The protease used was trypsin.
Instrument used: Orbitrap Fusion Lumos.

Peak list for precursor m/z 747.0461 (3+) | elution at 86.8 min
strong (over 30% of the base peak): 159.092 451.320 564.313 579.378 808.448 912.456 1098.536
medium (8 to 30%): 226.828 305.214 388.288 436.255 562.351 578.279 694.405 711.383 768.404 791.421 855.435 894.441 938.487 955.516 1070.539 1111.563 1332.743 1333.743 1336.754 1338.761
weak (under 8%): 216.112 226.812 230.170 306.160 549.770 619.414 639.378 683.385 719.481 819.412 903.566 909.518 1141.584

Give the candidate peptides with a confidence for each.
1) [TMTpro]-MQFGSGWWFNDQK[TMTpro], probability 99%

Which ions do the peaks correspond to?
  451.32 y1
  579.38 y2
  694.41 y3
  808.45 y4
  955.52 y5
  436.26 b1
  564.31 b2
  711.38 b3
  768.40 b4
  855.44 b5
  912.46 b6
  1098.54 b7
  562.35 y2-NH3
  791.42 y4-NH3
  938.49 y5-NH3
  894.44 b6-H2O
  683.39 a3
  1070.54 a7
  159.09 imm W
  305.21 tag ion

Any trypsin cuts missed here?
None were missed.